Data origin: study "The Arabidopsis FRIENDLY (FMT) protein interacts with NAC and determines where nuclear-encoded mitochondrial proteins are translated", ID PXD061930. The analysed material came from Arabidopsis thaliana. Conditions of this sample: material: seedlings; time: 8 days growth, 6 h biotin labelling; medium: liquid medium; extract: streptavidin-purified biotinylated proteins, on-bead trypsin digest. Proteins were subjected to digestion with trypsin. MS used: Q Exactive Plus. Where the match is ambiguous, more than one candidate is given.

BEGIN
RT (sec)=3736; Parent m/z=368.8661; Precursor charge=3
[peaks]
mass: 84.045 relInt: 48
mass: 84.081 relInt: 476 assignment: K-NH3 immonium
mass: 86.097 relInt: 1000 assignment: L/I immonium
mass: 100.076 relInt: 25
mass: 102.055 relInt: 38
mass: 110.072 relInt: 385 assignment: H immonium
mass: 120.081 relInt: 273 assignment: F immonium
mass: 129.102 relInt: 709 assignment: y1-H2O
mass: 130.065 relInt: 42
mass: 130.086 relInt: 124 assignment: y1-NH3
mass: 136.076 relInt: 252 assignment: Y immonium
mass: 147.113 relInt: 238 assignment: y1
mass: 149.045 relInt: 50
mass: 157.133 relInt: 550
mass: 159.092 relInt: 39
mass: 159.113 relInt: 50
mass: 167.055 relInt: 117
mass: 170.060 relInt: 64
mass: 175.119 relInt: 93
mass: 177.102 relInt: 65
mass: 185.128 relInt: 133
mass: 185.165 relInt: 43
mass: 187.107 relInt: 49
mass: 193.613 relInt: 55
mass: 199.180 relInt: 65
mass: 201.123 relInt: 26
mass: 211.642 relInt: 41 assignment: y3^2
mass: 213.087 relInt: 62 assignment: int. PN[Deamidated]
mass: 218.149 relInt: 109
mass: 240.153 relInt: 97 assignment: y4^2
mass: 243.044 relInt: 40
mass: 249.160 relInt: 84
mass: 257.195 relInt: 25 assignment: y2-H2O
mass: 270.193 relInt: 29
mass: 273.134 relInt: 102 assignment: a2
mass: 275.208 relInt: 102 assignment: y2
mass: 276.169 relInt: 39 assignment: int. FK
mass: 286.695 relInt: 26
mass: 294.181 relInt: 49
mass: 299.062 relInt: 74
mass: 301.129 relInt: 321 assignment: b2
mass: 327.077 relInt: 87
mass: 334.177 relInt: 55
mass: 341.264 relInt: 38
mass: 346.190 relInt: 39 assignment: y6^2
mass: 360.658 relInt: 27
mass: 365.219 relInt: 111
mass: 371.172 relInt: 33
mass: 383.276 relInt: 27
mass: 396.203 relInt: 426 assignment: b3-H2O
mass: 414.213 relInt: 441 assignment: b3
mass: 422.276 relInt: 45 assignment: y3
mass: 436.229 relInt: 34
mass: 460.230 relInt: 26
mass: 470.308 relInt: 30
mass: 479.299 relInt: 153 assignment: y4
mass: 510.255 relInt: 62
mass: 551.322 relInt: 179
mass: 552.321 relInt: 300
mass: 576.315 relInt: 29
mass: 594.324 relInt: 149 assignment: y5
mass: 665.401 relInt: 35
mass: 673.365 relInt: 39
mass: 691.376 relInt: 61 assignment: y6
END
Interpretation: HYLPN[Deamidated]GFKK
Posterior probability: 99%
Could also be: none close
PTMs: deamidation on N5; Molecular formula: C53H77N13O13; Calculated mass: 1103.5764 Da; Mass error: +0.1 ppm; Intensity explained: 64%; Bond coverage: 7 of 8; Precursor neutral mass: 1103.576 Da; Residues whose order the peaks leave open: H1-Y2